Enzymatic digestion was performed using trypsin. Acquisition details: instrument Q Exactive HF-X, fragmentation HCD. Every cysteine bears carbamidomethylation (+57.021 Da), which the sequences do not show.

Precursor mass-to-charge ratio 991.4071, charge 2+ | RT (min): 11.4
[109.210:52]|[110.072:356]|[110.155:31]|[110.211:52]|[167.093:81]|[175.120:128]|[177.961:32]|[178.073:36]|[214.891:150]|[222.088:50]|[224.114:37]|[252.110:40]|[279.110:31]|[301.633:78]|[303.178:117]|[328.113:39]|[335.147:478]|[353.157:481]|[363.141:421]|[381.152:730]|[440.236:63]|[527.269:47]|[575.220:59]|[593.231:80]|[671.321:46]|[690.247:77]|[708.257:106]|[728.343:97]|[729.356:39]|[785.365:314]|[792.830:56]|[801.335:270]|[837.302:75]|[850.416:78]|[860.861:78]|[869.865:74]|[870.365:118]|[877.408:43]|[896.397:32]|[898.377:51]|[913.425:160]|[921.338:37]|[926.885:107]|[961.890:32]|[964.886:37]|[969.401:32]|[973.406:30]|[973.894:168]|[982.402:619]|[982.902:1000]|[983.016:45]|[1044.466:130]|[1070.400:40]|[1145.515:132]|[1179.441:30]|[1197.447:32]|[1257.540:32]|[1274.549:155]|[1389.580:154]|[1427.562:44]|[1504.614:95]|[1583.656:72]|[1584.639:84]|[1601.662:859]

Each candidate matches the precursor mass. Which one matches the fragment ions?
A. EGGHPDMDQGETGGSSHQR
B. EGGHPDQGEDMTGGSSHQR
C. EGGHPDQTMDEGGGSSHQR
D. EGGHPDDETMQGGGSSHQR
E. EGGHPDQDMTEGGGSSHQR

Candidate D. b and y ions matched in the spectrum: 15 for A, 15 for B, 17 for C, 23 for D and 17 for E.

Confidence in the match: 99%
Peak identities: 175.120 (y1 +R) | 303.178 (y2 +Q) | 440.236 (y3 +H) | 527.269 (y4 +S) | 671.321 (y6 +GS) | 728.343 (y7 +G) | 785.365 (y8 +G) | 913.425 (y9 +Q) | 1044.466 (y10 +M) | 1145.515 (y11 +T) | 1274.549 (y12 +E) | 1389.580 (y13 +D) | 1504.614 (y14 +D) | 1601.662 (y15 +P) | 801.335 (y15++) | 869.865 (y16++ +H) | 898.377 (y17++ +G) | 926.885 (y18++ +G) | 381.152 (b4) | 593.231 (b6 +PD) | 708.257 (b7 +D) | 837.302 (b8 +E) | 1197.447 (b11 +TMQ) | 896.397 (y9-NH3) | 1257.540 (y12-NH3) | 1583.656 (y15-H2O) | 1584.639 (y15-NH3) | 860.861 (y16-H2O++) | 363.141 (b4-H2O) | 575.220 (b6-H2O) | 690.247 (b7-H2O) | 1179.441 (b11-H2O) | 353.157 (a4) | 982.402 (parent-H2O++) | 982.902 (parent-NH3++) | 252.110 (internal GGH) | 328.113 (internal PDD) | 110.072 (immonium H) | 870.365 (y16++ M+1)